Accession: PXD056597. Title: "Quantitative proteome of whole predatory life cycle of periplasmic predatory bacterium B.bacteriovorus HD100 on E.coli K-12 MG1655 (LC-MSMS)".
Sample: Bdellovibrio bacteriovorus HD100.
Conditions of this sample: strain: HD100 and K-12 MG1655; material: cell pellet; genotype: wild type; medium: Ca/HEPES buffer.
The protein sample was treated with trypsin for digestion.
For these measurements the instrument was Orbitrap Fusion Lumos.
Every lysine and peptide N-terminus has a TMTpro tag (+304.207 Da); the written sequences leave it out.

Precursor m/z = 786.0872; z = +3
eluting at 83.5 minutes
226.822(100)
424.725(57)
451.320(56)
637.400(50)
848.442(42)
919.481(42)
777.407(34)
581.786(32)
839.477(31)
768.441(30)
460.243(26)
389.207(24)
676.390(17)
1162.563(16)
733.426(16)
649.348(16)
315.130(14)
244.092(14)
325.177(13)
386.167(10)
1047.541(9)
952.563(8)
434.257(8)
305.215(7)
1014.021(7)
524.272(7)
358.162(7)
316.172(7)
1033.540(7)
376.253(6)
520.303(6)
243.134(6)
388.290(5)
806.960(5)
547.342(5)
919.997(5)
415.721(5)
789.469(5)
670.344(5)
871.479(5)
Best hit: AGSEQAAQDLEIAMWK
How sure: 0.99
Modified residues: only the fixed ones | Formula: C91[13C]14H168N22[15N]4O32S | Backbone bonds with an ion: 13 of 15 | From protein: Peptidase C1A papain C-terminal domain-containing protein (Bd0084, Q6MRJ5) | Protein positions: 152-167 | Taxon: Bdellovibrio bacteriovorus
Marked peaks: int(LE) 243.134; int(QD) 244.092; whole tag 305.215; int(AQD) 315.130; int(IAM) 316.172; int(DLE) 358.162; b1 376.253; int(AAQD) 386.167; y1 451.320; b3 520.303; y2 637.400; b4 649.348; y3 768.441; b5 777.407; y4 839.477; b6 848.442; b7 919.481; y5 952.563; b8 1047.541; b9 1162.563